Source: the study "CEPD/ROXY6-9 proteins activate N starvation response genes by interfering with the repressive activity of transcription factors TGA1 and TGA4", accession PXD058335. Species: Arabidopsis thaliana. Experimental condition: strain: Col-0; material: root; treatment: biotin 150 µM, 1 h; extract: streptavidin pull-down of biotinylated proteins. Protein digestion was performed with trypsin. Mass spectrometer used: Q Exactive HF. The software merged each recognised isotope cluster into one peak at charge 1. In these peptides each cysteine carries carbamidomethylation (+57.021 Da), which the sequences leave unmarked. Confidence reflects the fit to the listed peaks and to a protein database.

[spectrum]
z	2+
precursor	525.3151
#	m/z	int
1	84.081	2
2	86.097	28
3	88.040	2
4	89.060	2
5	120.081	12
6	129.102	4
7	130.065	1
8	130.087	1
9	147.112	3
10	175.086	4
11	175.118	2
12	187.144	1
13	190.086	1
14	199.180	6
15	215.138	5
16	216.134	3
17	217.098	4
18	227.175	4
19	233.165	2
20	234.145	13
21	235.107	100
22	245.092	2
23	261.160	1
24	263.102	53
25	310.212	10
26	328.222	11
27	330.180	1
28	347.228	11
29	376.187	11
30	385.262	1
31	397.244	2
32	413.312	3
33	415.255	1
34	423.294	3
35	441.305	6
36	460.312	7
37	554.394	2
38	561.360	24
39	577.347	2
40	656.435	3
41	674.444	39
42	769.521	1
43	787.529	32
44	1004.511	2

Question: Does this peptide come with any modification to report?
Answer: None.

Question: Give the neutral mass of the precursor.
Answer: Using (m/z − 1.00728) × 2, the mass is 1048.616 Da.

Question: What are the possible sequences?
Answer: DFLLTLLSK
Estimated probability: 99%

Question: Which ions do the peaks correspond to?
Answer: y1 (147.112) | y2 (234.145) | y3 (347.228) | y4 (460.312) | y5 (561.360) | y6 (674.444) | y7 (787.529) | b2 (263.102) | b3 (376.187) | y1-18 (129.102) | y1-17 (130.087) | y2-18 (216.134) | y6-18 (656.435) | y7-18 (769.521) | y7-18^2+ (385.262) | b2-18 (245.092) | a1 (88.040) | a2 (235.107) | internal LT-28 (187.144) | internal LL-28 (199.180) | internal LT (215.138) | internal LL (227.175) | internal FL-28 (233.165) | internal FL (261.160) | internal LLT-18 (310.212) | internal LLT (328.222) | internal TLLS (415.255) | internal LLTL (441.305) | Imm-K-17 (84.081) | Imm-L/I (86.097) | Imm-F (120.081)

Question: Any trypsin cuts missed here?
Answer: The peptide contains none.

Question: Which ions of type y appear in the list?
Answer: y1, y2, y3, y4, y5, y6 and y7.

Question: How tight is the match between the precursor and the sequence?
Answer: Calculation gives m/z 525.3157, hence an error of -1.1 ppm.